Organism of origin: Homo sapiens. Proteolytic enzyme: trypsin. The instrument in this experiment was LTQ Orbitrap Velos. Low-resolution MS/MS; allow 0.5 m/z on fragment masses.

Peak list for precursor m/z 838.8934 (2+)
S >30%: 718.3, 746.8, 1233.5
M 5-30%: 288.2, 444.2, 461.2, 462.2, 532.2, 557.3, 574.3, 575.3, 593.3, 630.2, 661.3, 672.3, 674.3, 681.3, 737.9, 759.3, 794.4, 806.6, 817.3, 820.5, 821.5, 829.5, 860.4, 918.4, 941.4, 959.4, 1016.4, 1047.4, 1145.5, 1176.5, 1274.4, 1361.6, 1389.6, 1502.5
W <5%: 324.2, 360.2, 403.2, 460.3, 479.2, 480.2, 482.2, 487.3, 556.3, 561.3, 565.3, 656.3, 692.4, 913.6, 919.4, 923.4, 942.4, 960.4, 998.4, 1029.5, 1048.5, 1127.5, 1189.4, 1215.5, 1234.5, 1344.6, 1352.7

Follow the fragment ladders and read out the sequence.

Charge 2+ and m/z 838.8934 put the neutral mass of the precursor at 1675.772 Da.

The y series goes from the C-terminus, and its starting value is water plus a proton (19.018):
y? 403.2: +384.2 = a stretch that the mass alone does not identify
y? 532.2: +129.0 = E
y? 661.3: +129.1 = E
y? 718.3: +57.0 = G
y? 817.3: +99.0 = V
y? 918.4: +101.1 = T
y? 1047.4: +129.0 = E
y? 1176.5: +129.1 = E
y? 1233.5: +57.0 = G
From the final y ion to the whole peptide (MH+): 443.3 = a stretch that the mass alone does not identify

Here is the b series, read from the N-terminus and starting from a proton (1.007):
b? 444.2: +443.2 = a stretch that the mass alone does not identify
b? 630.2: +186.0 = possibly W, or A + D, or E + G, or S + V (order not shown)
b? 759.3: +129.1 = E
b? 860.4: +101.1 = T
b? 959.4: +99.0 = V
b? 1016.4: +57.0 = G
b? 1145.5: +129.1 = E
b? 1274.4: +128.9 = E
b? 1389.6: +115.2 = D
b? 1502.5: +112.9 = L/I
Subtracting water and the last b ion from MH+: 156.3 = R

Together the steps give [gap 443.2]GEETVGEEDLR, with each open stretch written as its mass. L = Leu or Ile.

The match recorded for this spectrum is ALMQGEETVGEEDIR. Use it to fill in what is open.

- ALMQ: calculated 443.220, observed 443.2
Peptide mass: 1675.772 Da (calculated).

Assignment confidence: high
Interpreted peaks: y2 or a3 288.2, y3 403.2, b4 444.2, y4 532.2, b6 630.2, y5 661.3, y12++ 681.3, y6 718.3, y13-H2O++ 737.9, y13++ 746.8, b7 759.3, y7 817.3, b8 860.4, y8 918.4, y8 isotope 919.4, b9-H2O 941.4, b9 959.4, b9 isotope 960.4, b10-H2O 998.4, b10 1016.4, y9-H2O 1029.5, y9 1047.4, y9 isotope 1048.5, b11-H2O 1127.5, b11 1145.5, y10 1176.5, y11-H2O 1215.5, y11 1233.5, y11 isotope 1234.5, b12 1274.4, y12-NH3 1344.6, b13 1389.6, b14 1502.5